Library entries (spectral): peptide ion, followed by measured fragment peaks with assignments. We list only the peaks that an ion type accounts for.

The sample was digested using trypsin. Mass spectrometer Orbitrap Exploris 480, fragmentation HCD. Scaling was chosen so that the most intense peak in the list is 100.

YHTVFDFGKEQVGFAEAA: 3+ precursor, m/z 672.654
(1352.632 4) b11|(1224.567 5) b10|(1206.559 3) b10-H2O|(1095.523 6) b9|(1008.480 4) precursor++|
(967.432 9) b8|(949.424 4) b8-H2O|(910.408 15) b7|(892.398 4) b7-H2O|(882.414 4) a7|
(863.915 4) b15++|(854.907 4) b15-H2O++|(828.393 13) b14++|(819.888 4) b14-NH3++|(763.341 21) b6|
(754.862 32) b13++|(745.857 7) b13-H2O++|(745.332 5) b6-H2O|(726.353 5) b12++|(676.817 16) b11++|
(668.305 7) b11-NH3++|(667.812 4) b11-H2O++|(648.311 13) b5|(630.301 5) b5-H2O|(612.789 3) b10++|
(603.781 3) b10-H2O++|(501.245 10) b4|(483.234 15) b4-H2O|(463.219 3) internal TVFD|(405.175 3) internal GFAE|
(402.177 26) b3|(384.166 10) b3-H2O|(301.129 100) b2|(290.135 4) y3|(276.135 6) internal GFA|
(273.135 12) a2|(272.124 12) y3-H2O|(258.108 7) internal EQ|(240.098 5) internal EQ-H2O|(239.114 5) internal HT|
(228.134 3) internal QV|(219.113 7) internal FA|(205.097 7) internal FG|(201.087 34) internal AE|(200.140 5) internal QV-CO|
(191.118 4) internal FA-CO|(186.124 4) internal GK|(183.076 7) internal AE-H2O|(177.102 9) internal FG-CO|(173.092 11) internal AE-CO|
(161.092 64) y2|(136.076 7) imm(Y)|(120.081 86) imm(F)|(110.071 11) imm(H)
Posterior probability: 99%

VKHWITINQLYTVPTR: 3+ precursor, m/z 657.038
(1120.625 7) b9|(992.564 7) b8|(977.538 6) y8|(878.522 7) b7|(849.483 26) y7|
(736.398 96) y6|(664.391 6) b5|(617.357 5) b10++|(573.334 60) y5|(560.815 15) b9++|
(552.306 6) b9-NH3++|(496.787 8) b8++|(472.286 15) y4|(405.211 16) internal QLY|(373.218 31) y3|
(356.192 19) y3-NH3|(228.134 7) y4-NH3++|(175.118 23) y1|(159.092 7) imm(W)|(136.075 100) imm(Y)|
(110.071 17) imm(H)
Posterior probability: 99%

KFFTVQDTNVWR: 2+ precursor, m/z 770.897
(1412.693 60) y11|(1265.624 100) y10|(1247.619 6) y10-H2O|(1118.556 76) y9|(1017.508 46) y8|
(918.441 78) y7|(866.440 8) b7|(790.384 37) y6|(761.894 16) precursor-H2O++|(706.849 4) y11++|
(675.357 33) y5|(623.356 10) b5|(605.344 9) b5-H2O|(595.359 8) a5|(524.285 5) b4|
(506.275 7) b4-H2O|(423.239 15) b3|(406.212 8) b3-NH3|(405.228 13) b3-H2O|(396.193 4) internal FFT|
(395.242 7) a3|(378.179 4) internal FFT-H2O|(361.198 9) y2|(344.171 6) y2-NH3|(295.143 9) internal FF|
(276.170 14) b2|(267.149 8) internal FF-CO|(259.144 9) b2-NH3|(258.160 9) b2-H2O|(249.123 6) internal FT|
(248.176 5) a2|(228.134 4) internal VQ|(175.119 28) y1|(120.081 45) imm(F)
Posterior probability: 99%

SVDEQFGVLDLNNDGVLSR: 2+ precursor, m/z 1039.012
(1646.851 10) y15|(1518.791 62) y14|(1371.721 98) y13|(1314.692 21) y12|(1215.629 100) y11|
(1102.544 61) y10|(987.523 28) y9|(874.435 24) y8|(706.302 11) b6|(688.295 10) b6-H2O|
(531.324 37) y5|(520.203 9) internal DEQF|(431.176 13) b4|(375.234 14) y3|(373.135 20) internal DEQ|
(302.133 10) b3|(262.151 20) y2|(245.077 23) internal DE|(187.107 12) b2|(175.119 12) y1|
(120.081 19) imm(F)
Posterior probability: 99%